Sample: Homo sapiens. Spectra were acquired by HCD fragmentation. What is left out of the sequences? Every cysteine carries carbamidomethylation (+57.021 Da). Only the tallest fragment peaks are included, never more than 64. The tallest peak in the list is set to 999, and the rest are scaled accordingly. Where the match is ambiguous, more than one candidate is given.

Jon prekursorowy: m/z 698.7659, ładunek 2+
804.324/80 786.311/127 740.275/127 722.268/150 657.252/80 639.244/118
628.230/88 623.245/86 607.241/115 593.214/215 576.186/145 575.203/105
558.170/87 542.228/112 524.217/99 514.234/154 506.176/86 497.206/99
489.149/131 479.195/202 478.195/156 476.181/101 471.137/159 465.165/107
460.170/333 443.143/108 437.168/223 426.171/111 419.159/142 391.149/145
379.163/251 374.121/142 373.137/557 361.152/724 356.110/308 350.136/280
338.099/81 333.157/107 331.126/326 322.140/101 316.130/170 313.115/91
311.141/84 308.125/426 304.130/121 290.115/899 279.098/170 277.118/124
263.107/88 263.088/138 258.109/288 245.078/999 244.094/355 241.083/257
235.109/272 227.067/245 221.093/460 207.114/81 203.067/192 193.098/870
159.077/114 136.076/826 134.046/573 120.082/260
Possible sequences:
  GYSAYDFSDQED [very high, 99%]
Modified residues: none
Calculated monoisotopic mass: 1395.5103 Da
Cleavages seen: 10 of 11
Order not fixed by the main ion series: G1-Y2
Explained peaks: 245.078: y2-H2O, 290.115: b3-H2O, 193.098: a2, 136.076: imm Y, 361.152: b4-H2O, 134.046: y1, 373.137: y3-H2O, 221.093: b2, 308.125: b3, 244.094: DQ internal, 460.170: SDQE internal, 331.126: SDQ internal, 258.109: QE internal, 350.136: AYD internal, 235.109: AY internal, 120.082: imm F, 379.163: b4, 437.168: SAYD internal, 593.214: y5, 203.067: SD internal, 279.098: YD internal, 478.195: FSDQ internal, 514.234: a5, 722.268: y6-H2O, 576.186: y5-NH3, 391.149: y3, 374.121: y3-NH3, 263.088: y2, 489.149: y4-NH3, 740.275: y6, 786.311: b7-H2O, 304.130: YSA-H2O internal, 639.244: b6-H2O, 159.077: SA internal, 542.228: b5, 426.171: YDF internal, 465.165: DFSD internal, 575.203: y5-H2O, 322.140: YSA internal, 524.217: b5-H2O, 497.206: AYDF internal, 313.115: SDQ-H2O internal, 263.107: DF internal, 506.176: y4, 207.114: AY-CO internal, 657.252: b6, 804.324: b7